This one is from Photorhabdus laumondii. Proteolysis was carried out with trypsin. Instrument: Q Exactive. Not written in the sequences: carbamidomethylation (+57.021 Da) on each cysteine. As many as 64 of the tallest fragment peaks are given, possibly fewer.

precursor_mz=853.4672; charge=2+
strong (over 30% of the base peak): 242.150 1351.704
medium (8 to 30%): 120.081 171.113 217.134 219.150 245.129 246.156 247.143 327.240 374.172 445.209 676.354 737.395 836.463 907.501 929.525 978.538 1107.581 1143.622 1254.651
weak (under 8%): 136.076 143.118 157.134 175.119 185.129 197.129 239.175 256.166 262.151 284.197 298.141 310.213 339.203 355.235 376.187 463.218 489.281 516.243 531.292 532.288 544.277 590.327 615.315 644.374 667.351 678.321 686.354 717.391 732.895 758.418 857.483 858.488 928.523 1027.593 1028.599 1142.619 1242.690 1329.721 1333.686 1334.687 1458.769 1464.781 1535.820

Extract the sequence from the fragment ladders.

The 2+ precursor ion, m/z 853.4672, has neutral mass 1704.920 Da.

y series from the C-terminal end, starting value H2O + H+ (19.018):
y1 175.119: +156.101 = R
y2 262.151: +87.032 = S
y4 489.281: +227.130 = a gap that could be A + R, or L/I + N, or Q + V
y5 590.327: +101.046 = T
y6 737.395: +147.068 = F
y7 836.463: +99.068 = V
y8 907.501: +71.038 = A
y9 978.538: +71.037 = A
y10 1107.581: +129.043 = E
y11 1254.651: +147.070 = F
y12 1351.704: +97.053 = P
y13 1464.781: +113.077 = L/I
y14 1535.820: +71.039 = A
Going from the last y ion to the whole peptide (MH+): 170.11 = a gap that could be A + V, or G + L/I

b ions, from the N-terminus, starting at a proton (1.007):
b2 171.113: +170.106 = a gap that could be A + V, or G + L/I
b3 242.150: +71.037 = A
b4 355.235: +113.085 = L/I

Reading, N- to C-terminus: <170.106>ALPFEAAVFT<227.130>SR (unresolved stretches are given as masses). Each L may be isoleucine.

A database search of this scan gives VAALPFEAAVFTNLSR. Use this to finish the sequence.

Gap 170.106 -> VA (170.106)
Gap 227.130 -> NL (227.127)
Calculated mass 1704.920 Da; observed 1704.920 Da.

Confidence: 99%
Labelled peaks: 120.081 is immonium F | 143.118 is a2 | 157.134 is internal AL-CO | 171.113 is b2 | 175.119 is y1 | 185.129 is internal AL | 217.134 is internal PF-CO | 242.150 is b3 | 245.129 is internal PF | 256.166 is internal AAL | 262.151 is y2 | 327.240 is a4 | 355.235 is b4 | 374.172 is internal PFE | 445.209 is internal PFEA | 489.281 is y4 | 516.243 is internal PFEAA | 590.327 is y5 | 615.315 is internal PFEAAV | 667.351 is y12-H2O++ | 676.354 is y12++ | 732.895 is y13++ | 737.395 is y6 | 836.463 is y7 | 907.501 is y8 | 978.538 is y9 | 1107.581 is y10 | 1254.651 is y11 | 1333.686 is y12-H2O | 1334.687 is y12-NH3 | 1351.704 is y12 | 1464.781 is y13 | 1535.820 is y14
Probably co-isolated: FVESVDVAVNLGIDAR, charge 2, m/z 852.45; its peaks: 246.156 is y2 | 247.143 is b2 | 376.187 is b3 | 463.218 is b4 | 531.292 is y5 | 644.374 is y6 | 758.418 is y7 | 857.483 is y8 | 928.523 is y9 | 1027.593 is y10 | 1142.619 is y11 | 1458.769 is b14